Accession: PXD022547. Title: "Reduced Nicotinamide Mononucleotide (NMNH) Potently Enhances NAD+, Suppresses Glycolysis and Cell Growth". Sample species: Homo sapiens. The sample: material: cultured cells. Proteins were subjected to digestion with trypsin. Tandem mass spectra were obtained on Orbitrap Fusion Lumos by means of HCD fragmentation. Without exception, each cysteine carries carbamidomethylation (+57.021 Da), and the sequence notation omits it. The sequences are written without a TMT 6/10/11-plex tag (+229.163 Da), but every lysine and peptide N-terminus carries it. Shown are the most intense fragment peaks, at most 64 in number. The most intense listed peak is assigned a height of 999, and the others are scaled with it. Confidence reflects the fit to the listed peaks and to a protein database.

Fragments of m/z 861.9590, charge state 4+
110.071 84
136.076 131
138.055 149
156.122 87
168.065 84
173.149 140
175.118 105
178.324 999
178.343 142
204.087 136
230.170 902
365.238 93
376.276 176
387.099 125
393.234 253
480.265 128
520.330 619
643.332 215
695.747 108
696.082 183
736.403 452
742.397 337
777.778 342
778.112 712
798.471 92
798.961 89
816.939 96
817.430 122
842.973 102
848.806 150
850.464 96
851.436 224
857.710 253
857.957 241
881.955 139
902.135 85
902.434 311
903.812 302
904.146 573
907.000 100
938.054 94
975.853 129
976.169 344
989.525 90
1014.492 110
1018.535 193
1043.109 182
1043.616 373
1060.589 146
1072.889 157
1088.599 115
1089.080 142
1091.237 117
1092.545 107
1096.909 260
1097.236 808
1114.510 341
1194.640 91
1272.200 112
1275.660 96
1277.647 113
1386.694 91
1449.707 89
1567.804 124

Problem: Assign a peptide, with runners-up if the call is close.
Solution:
#1 YSYVCPDLVKEFNKYDTDGSK [0.99]

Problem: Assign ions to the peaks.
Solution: cleaved tag (230.170), y14+++ M+1 (778.112), y3 (520.330), b16+++ M+1 (904.146), y5 (736.403), y14+++ (777.778), b7 (1114.510), b4 (742.397), b5 (902.434), b16+++ (903.812), b1 (393.234), prec-NH3++++ (857.710), prec-NH3++++ M+1 (857.957), y6 (851.436), b3 (643.332), y1 (376.276), immonium Y (136.076), b2 (480.265), y16++ (1272.200), y7 (1014.492), y10++ (816.939), a1 (365.238)